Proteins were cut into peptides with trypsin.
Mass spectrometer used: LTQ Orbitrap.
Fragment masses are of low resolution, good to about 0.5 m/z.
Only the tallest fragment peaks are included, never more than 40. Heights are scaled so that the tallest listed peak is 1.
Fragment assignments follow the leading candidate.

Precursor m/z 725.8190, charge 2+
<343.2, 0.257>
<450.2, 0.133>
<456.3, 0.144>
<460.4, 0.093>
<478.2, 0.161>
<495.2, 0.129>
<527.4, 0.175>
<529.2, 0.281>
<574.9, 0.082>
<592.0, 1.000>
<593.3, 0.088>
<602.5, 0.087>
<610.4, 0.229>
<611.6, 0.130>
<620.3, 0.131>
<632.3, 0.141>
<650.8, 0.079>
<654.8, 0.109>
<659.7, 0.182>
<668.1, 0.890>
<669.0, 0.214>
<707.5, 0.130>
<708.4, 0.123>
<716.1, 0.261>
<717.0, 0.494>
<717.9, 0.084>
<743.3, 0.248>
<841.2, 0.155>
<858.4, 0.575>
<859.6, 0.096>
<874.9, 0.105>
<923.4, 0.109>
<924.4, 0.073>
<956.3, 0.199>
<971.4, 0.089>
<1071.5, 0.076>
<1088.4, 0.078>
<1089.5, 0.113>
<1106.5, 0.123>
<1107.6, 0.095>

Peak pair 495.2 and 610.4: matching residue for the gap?
The match is aspartate (D): gap 115.2, residue mass 115.0.

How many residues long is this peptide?
The peptide is 13 residues long.

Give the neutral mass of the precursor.
M = (m/z − 1.00728) × 2 = 1449.623 Da.

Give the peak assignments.
* 460.4 = y4
* 841.2 = y7 +DVS[Phospho]
* 956.3 = y8 +D
* 495.2 = b5
* 610.4 = b6 +D
* 529.2 = y5-H3PO4
* 743.3 = y7-H3PO4
* 858.4 = y8-H3PO4
* 971.4 = y9-H3PO4
* 620.3 = y12-H3PO4++
* 478.2 = b5-NH3
* 593.3 = b6-NH3
* 1088.4 = b10-NH3
* 592.0 = y11-H3PO4++ or y10++
* 717.0 = parent-H2O++
* 859.6 = y8-H3PO4 13C

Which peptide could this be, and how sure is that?
1) LGPNLDDVS[Phospho]NNGR (confidence 99%)

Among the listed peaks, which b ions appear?
b5 and b6.

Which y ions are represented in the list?
y4, y7 and y8.

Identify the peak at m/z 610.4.
m/z 610.4: b6, the first 6 residues (LGPNLD), charge 1+.

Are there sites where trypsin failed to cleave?
None.